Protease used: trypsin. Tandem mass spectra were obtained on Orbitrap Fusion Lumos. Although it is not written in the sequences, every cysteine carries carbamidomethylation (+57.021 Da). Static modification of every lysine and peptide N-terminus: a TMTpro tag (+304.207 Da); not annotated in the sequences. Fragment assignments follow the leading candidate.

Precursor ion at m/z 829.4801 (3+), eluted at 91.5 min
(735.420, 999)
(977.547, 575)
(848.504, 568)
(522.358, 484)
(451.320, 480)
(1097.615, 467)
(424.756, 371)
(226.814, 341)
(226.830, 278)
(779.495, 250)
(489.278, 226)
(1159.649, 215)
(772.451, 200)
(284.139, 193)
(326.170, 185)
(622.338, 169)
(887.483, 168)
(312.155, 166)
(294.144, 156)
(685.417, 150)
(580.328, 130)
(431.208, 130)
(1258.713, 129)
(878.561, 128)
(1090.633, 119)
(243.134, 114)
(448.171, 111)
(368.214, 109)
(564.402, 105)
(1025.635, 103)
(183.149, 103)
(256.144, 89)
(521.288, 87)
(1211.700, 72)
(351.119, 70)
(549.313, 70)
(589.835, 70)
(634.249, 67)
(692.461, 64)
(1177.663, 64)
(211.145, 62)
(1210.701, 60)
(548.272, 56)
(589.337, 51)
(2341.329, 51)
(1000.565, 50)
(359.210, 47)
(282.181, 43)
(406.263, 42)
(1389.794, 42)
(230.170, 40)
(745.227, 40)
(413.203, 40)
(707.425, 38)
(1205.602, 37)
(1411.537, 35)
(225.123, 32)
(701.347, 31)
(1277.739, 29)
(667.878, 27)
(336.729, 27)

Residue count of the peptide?
17 residues in total.

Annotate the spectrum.
451.320 -> y1 | 522.358 -> y2 | 685.417 -> y3 | 772.451 -> y4 | 887.483 -> y5 | 1000.565 -> y6 | 1097.615 -> y7 | 549.313 -> y7^2 | 1210.701 -> y8 | 406.263 -> b1 | 521.288 -> b2 | 622.338 -> b3 | 735.420 -> b4 | 848.504 -> b5 | 977.547 -> b6 | 1090.633 -> b7 | 1177.663 -> b8 | 1159.649 -> b8-H2O | 1258.713 -> b9-H2O | 707.425 -> a4 | 183.149 -> int. LP-CO | 211.145 -> int. LP | 225.123 -> int. LE-H2O | 243.134 -> int. LE | 326.170 -> int. PLD | 413.203 -> int. PLDS | 1211.700 -> y8+i

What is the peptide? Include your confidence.
TDTLLEISVLPLDSYAK (very strong)

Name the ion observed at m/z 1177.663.
The ion observed at m/z 1177.663 is b8. It represents the first 8 residues (TDTLLEIS), charge 1+.

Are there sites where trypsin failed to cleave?
Zero.